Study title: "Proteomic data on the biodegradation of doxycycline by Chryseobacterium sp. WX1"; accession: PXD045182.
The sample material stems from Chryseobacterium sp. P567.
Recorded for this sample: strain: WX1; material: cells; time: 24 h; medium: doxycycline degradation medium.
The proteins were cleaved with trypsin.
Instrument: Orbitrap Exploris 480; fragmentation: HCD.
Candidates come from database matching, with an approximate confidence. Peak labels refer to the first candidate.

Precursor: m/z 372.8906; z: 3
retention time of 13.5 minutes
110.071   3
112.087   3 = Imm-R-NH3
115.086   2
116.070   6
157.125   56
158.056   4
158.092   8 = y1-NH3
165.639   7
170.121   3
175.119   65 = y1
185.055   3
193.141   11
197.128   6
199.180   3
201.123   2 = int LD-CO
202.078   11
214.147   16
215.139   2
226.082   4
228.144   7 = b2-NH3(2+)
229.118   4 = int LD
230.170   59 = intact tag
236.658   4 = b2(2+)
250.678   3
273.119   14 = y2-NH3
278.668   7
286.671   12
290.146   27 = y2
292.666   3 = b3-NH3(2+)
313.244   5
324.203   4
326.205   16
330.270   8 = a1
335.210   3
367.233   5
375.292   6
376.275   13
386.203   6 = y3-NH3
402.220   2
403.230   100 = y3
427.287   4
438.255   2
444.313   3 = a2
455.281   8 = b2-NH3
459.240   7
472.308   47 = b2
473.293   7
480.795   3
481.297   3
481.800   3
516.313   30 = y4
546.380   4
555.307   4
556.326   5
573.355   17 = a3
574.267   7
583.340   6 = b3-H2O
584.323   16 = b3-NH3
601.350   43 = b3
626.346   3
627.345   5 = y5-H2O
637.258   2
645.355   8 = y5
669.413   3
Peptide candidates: {"K[+229.1629]NEILDR": "good, 85%", "anything else": "speculative, 15%"}
PTMs: a TMT 6/10/11-plex tag on K1; Formula: C45[13C]4H86N13[15N]O15; Mass error: -0.2 ppm; Matched intensity: 65%; Bonds covered: 5 of 6; Observed mass: 1115.650 Da; Order taken from the database: K1-N2